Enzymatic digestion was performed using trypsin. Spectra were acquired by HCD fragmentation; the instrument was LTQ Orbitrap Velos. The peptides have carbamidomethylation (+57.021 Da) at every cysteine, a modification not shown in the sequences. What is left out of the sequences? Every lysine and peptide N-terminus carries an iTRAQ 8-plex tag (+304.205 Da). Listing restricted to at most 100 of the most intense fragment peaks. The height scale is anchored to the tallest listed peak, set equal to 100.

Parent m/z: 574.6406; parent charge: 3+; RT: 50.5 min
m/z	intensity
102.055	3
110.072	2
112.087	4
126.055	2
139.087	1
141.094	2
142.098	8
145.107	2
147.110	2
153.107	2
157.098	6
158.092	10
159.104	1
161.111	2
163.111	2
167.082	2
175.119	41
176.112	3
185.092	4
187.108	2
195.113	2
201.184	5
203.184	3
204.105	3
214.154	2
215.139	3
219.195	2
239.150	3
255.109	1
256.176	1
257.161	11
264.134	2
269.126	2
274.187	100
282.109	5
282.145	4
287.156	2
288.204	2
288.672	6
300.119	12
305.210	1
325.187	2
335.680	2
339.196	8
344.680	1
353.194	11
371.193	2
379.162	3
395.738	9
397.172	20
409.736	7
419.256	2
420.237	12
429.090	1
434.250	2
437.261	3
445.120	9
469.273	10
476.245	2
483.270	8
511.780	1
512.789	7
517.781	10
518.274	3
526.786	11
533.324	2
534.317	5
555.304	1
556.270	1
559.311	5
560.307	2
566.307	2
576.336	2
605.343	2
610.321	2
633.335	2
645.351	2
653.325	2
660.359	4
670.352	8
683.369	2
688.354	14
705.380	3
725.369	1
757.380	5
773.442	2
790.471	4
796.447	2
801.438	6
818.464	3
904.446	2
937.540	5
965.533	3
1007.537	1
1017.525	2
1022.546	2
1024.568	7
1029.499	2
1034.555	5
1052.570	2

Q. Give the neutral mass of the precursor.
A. 1720.900 Da, found by subtracting 1.00728 from the m/z and multiplying the difference by 3.

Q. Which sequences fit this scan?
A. DRELFSPPSDVR - 0.99

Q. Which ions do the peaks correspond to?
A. 175.12 = y1, 274.19 = y2, 195.11 = y3^2+, 476.25 = y4, 287.16 = y5^2+, 670.35 = y6, 335.68 = y6^2+, 757.38 = y7, 904.45 = y8, 1017.53 = y9, 420.24 = b1, 576.34 = b2, 288.67 = b2^2+, 705.38 = b3, 353.19 = b3^2+, 818.46 = b4, 409.74 = b4^2+, 965.53 = b5, 483.27 = b5^2+, 1052.57 = b6, 526.79 = b6^2+, 158.09 = y1-NH3, 256.18 = y2-H2O, 257.16 = y2-NH3, 556.27 = y5-NH3, 653.33 = y6-NH3, 559.31 = b2-NH3, 688.35 = b3-NH3, 344.68 = b3-NH3^2+, 801.44 = b4-NH3, 1034.56 = b6-H2O, 517.78 = b6-H2O^2+, 518.27 = b6-NH3^2+, 566.31 = b7-H2O^2+, 790.47 = a4, 937.54 = a5, 1024.57 = a6, 157.10 = internal SP-CO, 167.08 = internal SP-H2O, 185.09 = internal SP, 264.13 = internal SPP-H2O, 282.11 = internal PSD-H2O, 282.15 = internal SPP, 300.12 = internal PSD, 397.17 = internal PPSD, 102.06 = imm E, 112.09 = imm R-NH3, 305.21 = intact tag, 560.31 = b2-NH3 isotope

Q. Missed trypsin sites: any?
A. Missed cleavage count: 1; located after R2.

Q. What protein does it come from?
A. tRNA (guanine(37)-N1)-methyltransferase (Trmt5, A6HC55, Rattus norvegicus), residues 61 to 72.